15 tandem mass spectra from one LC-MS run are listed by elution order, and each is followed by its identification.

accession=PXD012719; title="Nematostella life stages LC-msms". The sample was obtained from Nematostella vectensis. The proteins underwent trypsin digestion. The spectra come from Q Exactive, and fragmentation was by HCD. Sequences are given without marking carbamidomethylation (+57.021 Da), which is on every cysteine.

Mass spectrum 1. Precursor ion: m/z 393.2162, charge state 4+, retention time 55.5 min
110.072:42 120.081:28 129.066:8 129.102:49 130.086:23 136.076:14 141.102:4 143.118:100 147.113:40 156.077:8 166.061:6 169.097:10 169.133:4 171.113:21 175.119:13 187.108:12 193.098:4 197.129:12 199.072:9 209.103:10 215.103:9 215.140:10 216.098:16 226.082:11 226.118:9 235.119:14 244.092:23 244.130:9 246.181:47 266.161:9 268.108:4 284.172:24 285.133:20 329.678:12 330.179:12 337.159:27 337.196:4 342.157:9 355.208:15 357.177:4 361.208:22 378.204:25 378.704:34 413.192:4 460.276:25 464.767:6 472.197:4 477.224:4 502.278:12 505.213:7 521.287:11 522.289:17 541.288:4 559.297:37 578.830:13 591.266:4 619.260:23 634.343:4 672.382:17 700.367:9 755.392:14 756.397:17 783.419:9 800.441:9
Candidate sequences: {"AVNEIDKQLGFAHK": 0.99}
Modified residues: none | Formula: C70H112N20O21 | Calculated monoisotopic mass: 1568.8311 Da | Error: +2.9 ppm | Matched intensity: 54%
Annotated peaks:
110.072: imm H
120.081: imm F
129.102: y1-H2O
130.086: y1-NH3
143.118: a2
147.113: y1
171.113: b2
209.103: internal AH
216.098: internal NE-CO
226.082: internal NE-H2O
244.092: internal NE
244.130: internal DK
266.161: y2-H2O
284.172: y2
337.196: y3-H2O
355.208: y3
357.177: internal NEI
413.192: internal GFAH
464.767: y8++
502.278: y4
522.289: y9++
559.297: y5
578.830: y10++
634.343: y11-H2O++
672.382: y6
700.367: y12++
783.419: y7-NH3
800.441: y7

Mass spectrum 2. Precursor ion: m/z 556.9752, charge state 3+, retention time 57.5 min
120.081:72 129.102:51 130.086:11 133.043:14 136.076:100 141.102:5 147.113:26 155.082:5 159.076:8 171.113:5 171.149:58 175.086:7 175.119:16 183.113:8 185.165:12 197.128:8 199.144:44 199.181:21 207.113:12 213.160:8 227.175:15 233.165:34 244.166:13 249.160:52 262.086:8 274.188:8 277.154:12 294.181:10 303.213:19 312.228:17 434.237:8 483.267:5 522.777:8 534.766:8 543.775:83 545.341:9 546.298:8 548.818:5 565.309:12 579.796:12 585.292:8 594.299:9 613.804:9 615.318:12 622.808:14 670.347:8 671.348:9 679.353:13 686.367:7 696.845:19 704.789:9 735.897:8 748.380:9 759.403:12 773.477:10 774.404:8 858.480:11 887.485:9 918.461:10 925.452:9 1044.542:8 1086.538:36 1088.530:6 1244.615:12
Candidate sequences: {"VVILGTPAEEDGGGKVK": 0.99}
Modified residues: none | Formula: C73H125N19O25 | Calculated monoisotopic mass: 1667.9094 Da | Error: -3.4 ppm | Matched intensity: 39%
Annotated peaks:
129.102: y1-H2O
130.086: y1-NH3
147.113: y1
171.149: a2
199.144: b2
312.228: b3
534.766: y11-H2O++
543.775: y11++
545.341: y6
585.292: y12-H2O++
594.299: y12++
613.804: y13-H2O++
622.808: y13++
670.347: y14-H2O++
679.353: y14++
735.897: y15++
918.461: y9
1086.538: y11
1244.615: y13

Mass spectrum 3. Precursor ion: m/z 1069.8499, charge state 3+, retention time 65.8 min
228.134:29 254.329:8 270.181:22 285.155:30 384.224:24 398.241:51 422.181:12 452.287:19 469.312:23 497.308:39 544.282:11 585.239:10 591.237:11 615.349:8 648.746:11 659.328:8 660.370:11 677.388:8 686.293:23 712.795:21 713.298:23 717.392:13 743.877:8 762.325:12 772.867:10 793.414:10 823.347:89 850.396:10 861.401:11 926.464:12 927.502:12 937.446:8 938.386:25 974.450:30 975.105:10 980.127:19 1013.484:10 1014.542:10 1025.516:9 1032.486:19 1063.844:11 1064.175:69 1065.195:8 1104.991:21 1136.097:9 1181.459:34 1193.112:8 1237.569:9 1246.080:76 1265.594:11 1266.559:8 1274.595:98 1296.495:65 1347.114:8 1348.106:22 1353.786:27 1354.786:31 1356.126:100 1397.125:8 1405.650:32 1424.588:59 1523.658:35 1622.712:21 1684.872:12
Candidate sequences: {"LGVQVYGPGKTEQEVVVKDNEDHTYSCR": 0.99}
Modified residues: only the fixed ones | Formula: C137H215N39O48S | Calculated monoisotopic mass: 3206.5302 Da | Error: -0.7 ppm | Matched intensity: 80%
Annotated peaks:
228.134: internal VQ
270.181: b3
285.155: internal GVQ
384.224: internal GVQV
398.241: b4
422.181: y3
469.312: a5
497.308: b5
585.239: y4
591.237: y9++
648.746: y10++
660.370: b6
686.293: y5
712.795: y11++
713.298: y11++ iso1
717.392: b7
743.877: b14++
762.325: y12++
793.414: b15++
823.347: y6
861.401: y14++
938.386: y7
980.127: y25+++
1063.844: prec-H2O+++
1064.175: prec-NH3+++
1104.991: y18++
1181.459: y9
1193.112: b22++
1237.569: y21-NH3++
1246.080: y21++
1265.594: y22-H2O++
1274.595: y22++
1296.495: y10
1347.114: y23-H2O++
1356.126: y23++
1397.125: y24-NH3++
1405.650: y24++
1424.588: y11
1523.658: y12
1622.712: y13
1684.872: b16

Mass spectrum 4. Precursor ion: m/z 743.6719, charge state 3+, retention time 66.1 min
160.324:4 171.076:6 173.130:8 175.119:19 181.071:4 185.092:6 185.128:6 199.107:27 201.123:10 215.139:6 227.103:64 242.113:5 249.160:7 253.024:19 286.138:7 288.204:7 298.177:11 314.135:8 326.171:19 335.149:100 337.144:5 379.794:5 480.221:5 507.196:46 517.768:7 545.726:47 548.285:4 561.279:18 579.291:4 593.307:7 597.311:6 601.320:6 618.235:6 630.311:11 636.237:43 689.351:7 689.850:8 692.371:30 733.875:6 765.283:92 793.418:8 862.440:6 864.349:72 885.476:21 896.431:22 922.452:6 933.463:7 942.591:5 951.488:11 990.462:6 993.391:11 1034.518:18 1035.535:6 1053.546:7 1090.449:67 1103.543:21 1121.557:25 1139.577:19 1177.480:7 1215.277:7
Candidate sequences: {"IGDLGHVTSATSPEVEEGDCR": 0.99}
Modified residues: only the fixed ones | Formula: C90H145N27O37S | Calculated monoisotopic mass: 2228.0015 Da | Error: -3.4 ppm | Matched intensity: 76%
Annotated peaks:
173.130: internal VT-CO
175.119: y1
185.092: internal SP
199.107: internal PE-CO
201.123: internal VT
227.103: internal PE
286.138: b3
314.135: internal SPE
326.171: internal PEV
335.149: y2
507.196: y4
517.768: b11-H2O++
545.726: y9++
561.279: b12-H2O++
593.307: b6
618.235: y5-H2O
636.237: y5
692.371: b7
765.283: y6
793.418: b8
862.440: b9-H2O
864.349: y7
951.488: b10
993.391: y8
1034.518: b11-H2O
1090.449: y9
1121.557: b12-H2O
1139.577: b12
1177.480: y10

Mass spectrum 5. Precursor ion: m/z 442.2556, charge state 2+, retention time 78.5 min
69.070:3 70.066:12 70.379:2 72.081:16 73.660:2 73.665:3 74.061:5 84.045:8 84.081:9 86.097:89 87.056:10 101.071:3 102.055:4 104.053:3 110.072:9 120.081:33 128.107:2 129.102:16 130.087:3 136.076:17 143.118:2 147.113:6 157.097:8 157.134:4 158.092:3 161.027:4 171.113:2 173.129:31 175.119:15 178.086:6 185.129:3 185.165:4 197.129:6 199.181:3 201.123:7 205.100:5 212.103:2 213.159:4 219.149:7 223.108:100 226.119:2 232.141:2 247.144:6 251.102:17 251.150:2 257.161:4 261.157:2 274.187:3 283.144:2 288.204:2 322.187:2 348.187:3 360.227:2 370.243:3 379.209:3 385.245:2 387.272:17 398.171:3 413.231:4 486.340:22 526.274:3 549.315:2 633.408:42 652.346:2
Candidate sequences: {"SYFVIVR": 0.99}
Modified residues: none | Formula: C43H66N10O10 | Calculated monoisotopic mass: 882.4963 Da | Error: +0.3 ppm | Matched intensity: 66%
Annotated peaks:
72.081: imm V
86.097: imm L/I
120.081: imm F
136.076: imm Y
158.092: y1-NH3
175.119: y1
185.165: internal VI-CO
213.159: internal VI
219.149: internal FV-CO
223.108: a2
247.144: internal FV
251.102: b2
257.161: y2-NH3
274.187: y2
360.227: internal FVI
370.243: y3-NH3
387.272: y3
398.171: b3
486.340: y4
633.408: y5

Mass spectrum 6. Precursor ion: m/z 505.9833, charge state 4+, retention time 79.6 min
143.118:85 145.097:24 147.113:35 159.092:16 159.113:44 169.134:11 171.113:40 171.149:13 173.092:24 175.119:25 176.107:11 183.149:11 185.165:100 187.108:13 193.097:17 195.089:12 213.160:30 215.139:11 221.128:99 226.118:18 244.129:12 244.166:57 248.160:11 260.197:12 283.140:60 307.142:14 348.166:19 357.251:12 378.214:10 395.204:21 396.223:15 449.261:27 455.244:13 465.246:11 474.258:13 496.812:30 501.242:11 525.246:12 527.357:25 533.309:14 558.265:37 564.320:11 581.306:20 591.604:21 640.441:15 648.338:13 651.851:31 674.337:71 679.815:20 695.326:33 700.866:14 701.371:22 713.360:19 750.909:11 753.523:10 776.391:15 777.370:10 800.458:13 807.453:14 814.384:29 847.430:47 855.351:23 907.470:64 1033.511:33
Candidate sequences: {"TFGYGHSFGVLCHYYGR": 0.90}
Modified residues: only the fixed ones | Formula: C94H125N25O24S | Calculated monoisotopic mass: 2019.9050 Da | Error: -0.4 ppm | Matched intensity: 18%
Annotated peaks:
175.119: y1
221.128: a2
348.166: y5++
395.204: y3
558.265: y4
591.604: y15+++
679.815: y11++
695.326: y5
855.351: y6

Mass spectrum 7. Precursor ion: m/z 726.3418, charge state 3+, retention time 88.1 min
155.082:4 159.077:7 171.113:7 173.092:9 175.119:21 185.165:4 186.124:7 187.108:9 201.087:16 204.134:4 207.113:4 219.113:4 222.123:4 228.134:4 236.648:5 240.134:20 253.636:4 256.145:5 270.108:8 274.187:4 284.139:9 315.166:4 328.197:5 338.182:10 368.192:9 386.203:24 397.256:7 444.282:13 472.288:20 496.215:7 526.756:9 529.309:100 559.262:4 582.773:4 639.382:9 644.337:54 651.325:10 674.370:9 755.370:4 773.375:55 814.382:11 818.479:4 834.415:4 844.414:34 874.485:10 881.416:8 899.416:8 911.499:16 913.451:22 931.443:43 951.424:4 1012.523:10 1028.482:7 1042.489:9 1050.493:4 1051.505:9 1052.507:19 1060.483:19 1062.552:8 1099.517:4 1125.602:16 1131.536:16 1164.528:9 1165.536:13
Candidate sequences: {"EKQPWTEFAESAEDGPTVR": 0.99}
Modified residues: none | Formula: C95H141N25O34 | Calculated monoisotopic mass: 2176.0073 Da | Error: -1.7 ppm | Matched intensity: 69%
Annotated peaks:
155.082: internal GP
159.077: internal SA
173.092: internal AE-CO
175.119: y1
201.087: internal AE
219.113: internal FA
228.134: y4-NH3++
236.648: y4++
240.134: b2-H2O
256.145: internal PW-CO
270.108: internal DGP
274.187: y2
284.139: internal PW
368.192: b3-H2O
386.203: b3
472.288: y4
529.309: y5
559.262: b9++
644.337: y6
651.325: b5-H2O
755.370: y7-H2O
773.375: y7
844.414: y8
881.416: b7-H2O
899.416: b7
913.451: y9-H2O
931.443: y9
951.424: y17-H2O++
1028.482: b8-H2O
1042.489: y10-H2O
1060.483: y10
1099.517: b9-H2O
1131.536: y11

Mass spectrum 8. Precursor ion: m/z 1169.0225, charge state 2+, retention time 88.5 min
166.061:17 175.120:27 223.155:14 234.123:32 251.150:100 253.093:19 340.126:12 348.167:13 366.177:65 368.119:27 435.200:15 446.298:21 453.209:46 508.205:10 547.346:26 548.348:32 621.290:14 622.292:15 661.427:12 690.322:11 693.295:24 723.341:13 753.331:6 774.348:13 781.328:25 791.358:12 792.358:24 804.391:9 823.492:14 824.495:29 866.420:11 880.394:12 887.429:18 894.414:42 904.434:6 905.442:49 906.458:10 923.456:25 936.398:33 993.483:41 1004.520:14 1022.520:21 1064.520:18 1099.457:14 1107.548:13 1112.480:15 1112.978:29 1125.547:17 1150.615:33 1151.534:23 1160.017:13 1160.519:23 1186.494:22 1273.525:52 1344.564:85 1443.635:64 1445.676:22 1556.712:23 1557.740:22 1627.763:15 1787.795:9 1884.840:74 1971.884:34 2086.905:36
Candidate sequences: {"LHDSPCALVASSYGWSGNMER": 0.99}
Modified residues: only the fixed ones | Formula: C99H149N29O33S2 | Calculated monoisotopic mass: 2336.0314 Da | Error: -0.4 ppm | Matched intensity: 62%
Annotated peaks:
175.120: y1
223.155: a2
251.150: b2
253.093: internal HD
340.126: internal HDS
348.167: b3-H2O
366.177: b3
435.200: y3
453.209: b4
693.295: y6
753.331: a7
781.328: b7
866.420: a8
894.414: b8
936.398: y8
993.483: b9
1064.520: b10
1099.457: y9
1112.480: y20++
1112.978: y20++ iso1
1160.017: prec-H2O++
1160.519: prec-NH3++
1186.494: y10
1273.525: y11
1344.564: y12
1443.635: y13
1556.712: y14
1627.763: y15
1787.795: y16
1884.840: y17
1971.884: y18
2086.905: y19

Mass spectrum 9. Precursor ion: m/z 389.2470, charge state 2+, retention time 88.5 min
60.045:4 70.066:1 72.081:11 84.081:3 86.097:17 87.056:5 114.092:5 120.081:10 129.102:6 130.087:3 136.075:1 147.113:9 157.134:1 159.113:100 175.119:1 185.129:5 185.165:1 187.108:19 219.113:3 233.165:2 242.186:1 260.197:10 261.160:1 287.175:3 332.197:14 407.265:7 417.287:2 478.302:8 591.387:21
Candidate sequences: {"SVLAFLK": 0.99}
Modified residues: none | Formula: C38H64N8O9 | Calculated monoisotopic mass: 776.4796 Da | Error: -0.2 ppm | Matched intensity: 93%
Annotated peaks:
60.045: a1
72.081: imm V
84.081: imm K-NH3
86.097: imm L/I
120.081: imm F
129.102: y1-H2O
130.087: y1-NH3
147.113: y1
157.134: internal LA-CO
159.113: a2
185.129: internal LA
187.108: b2
219.113: internal AF
233.165: internal FL-CO
242.186: y2-H2O
260.197: y2
261.160: internal FL
332.197: internal LAF
407.265: y3
478.302: y4
591.387: y5

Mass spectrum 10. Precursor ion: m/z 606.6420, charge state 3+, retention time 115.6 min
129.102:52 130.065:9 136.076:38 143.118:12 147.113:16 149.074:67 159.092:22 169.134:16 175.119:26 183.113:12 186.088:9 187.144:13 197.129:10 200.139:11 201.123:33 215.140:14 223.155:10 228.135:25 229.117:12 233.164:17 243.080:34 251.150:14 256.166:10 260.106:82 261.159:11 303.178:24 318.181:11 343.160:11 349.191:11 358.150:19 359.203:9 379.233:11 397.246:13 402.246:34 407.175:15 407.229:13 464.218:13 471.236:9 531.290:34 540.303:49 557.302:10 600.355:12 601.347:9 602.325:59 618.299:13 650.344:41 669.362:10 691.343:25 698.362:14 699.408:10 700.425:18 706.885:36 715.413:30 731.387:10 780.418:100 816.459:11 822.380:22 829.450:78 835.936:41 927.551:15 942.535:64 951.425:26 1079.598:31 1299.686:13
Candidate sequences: {"AAIANLDVVEMNLDMAK": 0.90}
Modified residues: none | Formula: C77H132N20O26S2 | Calculated monoisotopic mass: 1816.9063 Da | Error: -1.2 ppm | Matched intensity: 15%
Annotated peaks:
129.102: y1-H2O
147.113: y1
200.139: y2-H2O
201.123: y2-NH3
256.166: b3
349.191: y3
464.218: y4
669.362: b7
691.343: y6
822.380: y7
951.425: y8
Apparently also in the isolation window: MQFLGYHLNIAEVGAR, charge 3, m/z 606.98; its peaks: y1 175.119, b2 260.106, y3 303.178, y4 402.246, b3 407.175, y5 531.290, y6 602.325, y7 715.413, y8 829.450, y9 942.535, y10 1079.598, y12 1299.686

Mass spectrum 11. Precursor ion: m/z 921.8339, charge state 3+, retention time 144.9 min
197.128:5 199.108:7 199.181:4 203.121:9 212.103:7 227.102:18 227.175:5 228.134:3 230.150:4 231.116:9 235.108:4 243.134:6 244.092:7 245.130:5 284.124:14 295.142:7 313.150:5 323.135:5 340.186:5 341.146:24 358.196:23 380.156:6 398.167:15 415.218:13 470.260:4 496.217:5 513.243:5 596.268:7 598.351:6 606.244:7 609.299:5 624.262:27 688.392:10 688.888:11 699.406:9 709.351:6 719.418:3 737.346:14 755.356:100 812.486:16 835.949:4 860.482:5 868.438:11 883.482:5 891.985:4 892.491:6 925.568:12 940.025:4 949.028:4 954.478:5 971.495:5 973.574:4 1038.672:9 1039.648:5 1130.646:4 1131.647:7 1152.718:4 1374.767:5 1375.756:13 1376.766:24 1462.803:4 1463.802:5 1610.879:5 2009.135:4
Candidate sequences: {"ITKLDQILLNGNNITMLIPGGEGPEI": 0.90}
Modified residues: none | Formula: C122H207N31O39S | Calculated monoisotopic mass: 2762.4888 Da | Error: -3.2 ppm | Matched intensity: 59%
Annotated peaks:
197.128: b2-H2O
199.108: internal PE-CO
199.181: internal IL-CO
212.103: internal PGG
227.102: internal PE
227.175: internal IL
228.134: internal LN
230.150: internal TK
243.134: y2-H2O
244.092: internal DQ
245.130: internal ML
284.124: internal EGP
340.186: y3-H2O
341.146: internal PGGE
358.196: y3
398.167: internal PGGEG
415.218: y4
470.260: internal LDQI
699.406: b6
737.346: y8-H2O
755.356: y8
812.486: b7
868.438: y9
883.482: b16-NH3++
891.985: b16++
892.491: b16++ iso1
925.568: b8
940.025: b17-NH3++
2009.135: b18

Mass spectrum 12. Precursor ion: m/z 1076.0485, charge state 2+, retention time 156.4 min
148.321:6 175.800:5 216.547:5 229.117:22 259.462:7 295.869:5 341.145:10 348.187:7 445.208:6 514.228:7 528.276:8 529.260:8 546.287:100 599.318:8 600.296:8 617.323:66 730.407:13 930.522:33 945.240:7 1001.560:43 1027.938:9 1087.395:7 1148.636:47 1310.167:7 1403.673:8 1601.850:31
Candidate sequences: {"LDFSSPENLFASLIAPTSNK": 0.90}
Modified residues: none | Formula: C97H151N23O32 | Calculated monoisotopic mass: 2150.0895 Da | Error: -3.3 ppm | Matched intensity: 87%
Annotated peaks:
229.117: b2
341.145: internal PEN
348.187: y3
445.208: b4-H2O
528.276: y5-H2O
529.260: y5-NH3
546.287: y5
599.318: y6-H2O
600.296: y6-NH3
617.323: y6
730.407: y7
930.522: y9
1001.560: y10
1148.636: y11
1403.673: b13-H2O
1601.850: y15

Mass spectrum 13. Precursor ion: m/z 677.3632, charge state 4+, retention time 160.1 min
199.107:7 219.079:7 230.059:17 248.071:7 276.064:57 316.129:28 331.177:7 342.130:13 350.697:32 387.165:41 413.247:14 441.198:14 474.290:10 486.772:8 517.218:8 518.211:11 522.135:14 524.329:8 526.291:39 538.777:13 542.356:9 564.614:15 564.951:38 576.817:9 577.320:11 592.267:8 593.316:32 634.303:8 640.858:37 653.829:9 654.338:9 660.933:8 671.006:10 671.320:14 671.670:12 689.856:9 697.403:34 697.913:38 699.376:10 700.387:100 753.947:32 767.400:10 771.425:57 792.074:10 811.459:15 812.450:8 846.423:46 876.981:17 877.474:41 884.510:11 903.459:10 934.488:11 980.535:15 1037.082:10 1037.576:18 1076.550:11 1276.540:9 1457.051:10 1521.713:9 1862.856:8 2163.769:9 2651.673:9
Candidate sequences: {"QGFAMVLAEILHHFDIIAPEDVIK": 0.90}
Modified residues: none | Formula: C126H196N30O34S | Calculated monoisotopic mass: 2705.4251 Da | Error: -0.5 ppm | Matched intensity: 38%
Annotated peaks:
316.129: b3-NH3
342.130: internal PED
350.697: y6++
387.165: b4-NH3
441.198: internal PEDV
474.290: y4
517.218: b5-H2O
518.211: b5-NH3
634.303: b6
700.387: y6
767.400: y13++
771.425: y7
846.423: b15-H2O++
884.510: y8
903.459: b16-NH3++
980.535: y17++
1037.082: y18++
1037.576: y18++ iso1

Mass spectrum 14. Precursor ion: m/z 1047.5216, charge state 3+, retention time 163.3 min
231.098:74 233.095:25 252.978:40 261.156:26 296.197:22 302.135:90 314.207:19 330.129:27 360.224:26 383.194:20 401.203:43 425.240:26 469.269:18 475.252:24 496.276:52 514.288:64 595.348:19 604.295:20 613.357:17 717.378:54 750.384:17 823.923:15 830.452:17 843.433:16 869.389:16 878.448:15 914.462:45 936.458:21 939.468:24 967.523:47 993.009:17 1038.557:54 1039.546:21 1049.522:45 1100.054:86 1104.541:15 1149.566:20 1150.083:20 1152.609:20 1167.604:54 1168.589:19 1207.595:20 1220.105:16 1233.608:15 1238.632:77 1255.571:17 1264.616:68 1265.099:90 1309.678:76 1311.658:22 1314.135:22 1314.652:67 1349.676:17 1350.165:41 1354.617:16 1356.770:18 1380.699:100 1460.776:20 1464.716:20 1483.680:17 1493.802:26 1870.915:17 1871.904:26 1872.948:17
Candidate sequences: {"VLTEAVDDVTNIDDFLAAAEAHILEDVNK": 0.99}
Modified residues: none | Formula: C137H218N34O50 | Calculated monoisotopic mass: 3139.5561 Da | Error: -4.2 ppm | Matched intensity: 65%
Annotated peaks:
231.098: internal TE
261.156: y2
296.197: b3-H2O
302.135: internal TEA
314.207: b3
330.129: internal VDD
360.224: y3
401.203: internal TEAV
425.240: b4-H2O
475.252: y4
496.276: b5-H2O
514.288: b5
595.348: b6-H2O
604.295: y5
613.357: b6
717.378: y6
830.452: y7
878.448: y16++
967.523: y8
1038.557: y9
1049.522: y19++
1100.054: y20++
1167.604: y10
1238.632: y11
1264.616: y23++
1309.678: y12
1314.135: y24++
1349.676: y25++
1380.699: y13
1464.716: y27++
1483.680: b14-NH3
1493.802: y14
1870.915: y17
1871.904: y17 iso1

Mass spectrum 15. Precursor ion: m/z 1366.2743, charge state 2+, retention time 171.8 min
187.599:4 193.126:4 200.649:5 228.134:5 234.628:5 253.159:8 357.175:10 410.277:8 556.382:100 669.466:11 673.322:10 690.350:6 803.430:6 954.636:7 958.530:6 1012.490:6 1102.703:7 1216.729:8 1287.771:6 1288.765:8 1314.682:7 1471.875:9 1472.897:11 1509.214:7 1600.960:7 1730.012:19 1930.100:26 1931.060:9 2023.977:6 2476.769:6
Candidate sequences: {"IENIGYLSIEQALADFATLIPALKK": 0.90}
Modified residues: none | Formula: C127H207N29O37 | Calculated monoisotopic mass: 2730.5208 Da | Error: +4.9 ppm | Matched intensity: 55%
Annotated peaks:
228.134: internal NI
357.175: b3
410.277: internal PALK
556.382: y5
669.466: y6
673.322: b6-NH3
690.350: b6
803.430: b7
954.636: y9
1216.729: y11
1287.771: y12
1288.765: y12 iso1